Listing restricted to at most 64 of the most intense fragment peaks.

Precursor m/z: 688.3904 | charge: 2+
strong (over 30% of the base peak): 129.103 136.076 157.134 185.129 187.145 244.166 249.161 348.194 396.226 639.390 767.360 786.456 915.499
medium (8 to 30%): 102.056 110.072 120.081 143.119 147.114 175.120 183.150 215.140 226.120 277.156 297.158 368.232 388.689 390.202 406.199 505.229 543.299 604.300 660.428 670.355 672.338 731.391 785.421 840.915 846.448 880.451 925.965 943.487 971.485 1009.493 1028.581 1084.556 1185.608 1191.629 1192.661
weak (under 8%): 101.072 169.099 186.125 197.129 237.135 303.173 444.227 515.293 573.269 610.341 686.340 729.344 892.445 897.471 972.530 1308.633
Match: AIYIEFPQAVPK
Assignment confidence: near certain
Next best: none
Modified residues: none
Precursor mass error: +8.4 ppm
Intensity explained: 50%
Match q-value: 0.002
Order taken from the database: A1-I2, P7-V10
Peak identities: 147.114 y1 +K | 244.166 y2 +P | 639.390 y6 | 786.456 y7 +F | 915.499 y8 +E | 1028.581 y9 +I | 1191.629 y10 +Y | 185.129 b2 +AI | 348.194 b3 +Y | 129.103 y1-H2O | 157.134 a2 | 297.158 int PQA | 390.202 int IEF | 396.226 int PQAV | 406.199 int YIE | 444.227 int FPQA | 101.072 immonium Q | 102.056 immonium E | 120.081 immonium F | 136.076 immonium Y

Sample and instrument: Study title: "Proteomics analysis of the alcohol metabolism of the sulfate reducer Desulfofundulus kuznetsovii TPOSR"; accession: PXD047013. The sample is from Desulfofundulus sp. TPOSR. Sample conditions: strain: TPOSR (DSM 110707); genome: GCF_011393055.1; material: cells; treatment: lactate (20 mM) as electron donor; time: mid-exponential phase. The digest was prepared with trypsin. Setup: Orbitrap Exploris 480, HCD.